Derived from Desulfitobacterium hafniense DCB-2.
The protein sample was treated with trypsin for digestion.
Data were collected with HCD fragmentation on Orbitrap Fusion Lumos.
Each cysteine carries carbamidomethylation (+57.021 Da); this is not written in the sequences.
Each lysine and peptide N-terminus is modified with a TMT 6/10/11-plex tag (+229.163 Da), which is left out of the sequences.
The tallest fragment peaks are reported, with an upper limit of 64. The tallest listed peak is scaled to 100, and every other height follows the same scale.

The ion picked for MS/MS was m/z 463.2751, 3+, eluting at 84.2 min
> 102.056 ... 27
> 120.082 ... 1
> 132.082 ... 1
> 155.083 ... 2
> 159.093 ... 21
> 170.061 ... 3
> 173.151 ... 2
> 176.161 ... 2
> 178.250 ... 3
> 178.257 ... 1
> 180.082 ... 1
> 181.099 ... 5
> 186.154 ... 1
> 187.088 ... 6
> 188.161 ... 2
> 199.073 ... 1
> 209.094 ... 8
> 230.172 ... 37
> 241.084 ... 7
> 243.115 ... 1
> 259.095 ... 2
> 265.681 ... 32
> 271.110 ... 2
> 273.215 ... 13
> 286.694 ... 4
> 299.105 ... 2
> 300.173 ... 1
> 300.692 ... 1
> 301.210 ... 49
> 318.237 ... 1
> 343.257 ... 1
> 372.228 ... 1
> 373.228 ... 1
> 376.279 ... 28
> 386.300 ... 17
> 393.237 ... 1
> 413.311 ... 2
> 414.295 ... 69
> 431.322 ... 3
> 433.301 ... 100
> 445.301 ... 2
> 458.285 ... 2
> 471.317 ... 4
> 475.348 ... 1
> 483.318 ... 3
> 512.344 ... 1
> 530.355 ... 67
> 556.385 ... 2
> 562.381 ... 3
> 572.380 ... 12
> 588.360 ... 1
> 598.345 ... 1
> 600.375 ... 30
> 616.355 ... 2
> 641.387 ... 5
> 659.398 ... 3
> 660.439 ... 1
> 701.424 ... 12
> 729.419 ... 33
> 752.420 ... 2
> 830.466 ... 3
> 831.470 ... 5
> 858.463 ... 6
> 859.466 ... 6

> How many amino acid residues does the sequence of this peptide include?
A total of 8 residues.

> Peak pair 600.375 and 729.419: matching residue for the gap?
That is a gap of 129.044, so it matches glutamate (E) (residue mass 129.043).

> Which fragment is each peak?
376.28 y_1 +K | 433.30 y_2 +G | 530.36 y_3 +P | 265.68 y_3++ | 659.40 y_4 +E | 301.21 b_1 +A | 414.30 b_2 +L | 600.38 b_3 +W | 729.42 b_4 +E | 858.46 b_5 +E | 512.34 y_3-H2O | 641.39 y_4-H2O | 273.22 a_1 | 386.30 a_2 | 572.38 a_3 | 701.42 a_4 | 830.47 a_5 | 155.08 internal-PG | 241.08 internal-EE-H2O | 259.10 internal-EE | 300.17 internal-LW | 102.06 E immonium | 159.09 W immonium | 230.17 tag ion | 859.47 b_5 M+1

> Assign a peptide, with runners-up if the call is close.
ALWEEPGK, near certain

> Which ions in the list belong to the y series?
y1, y2, y3 and y4.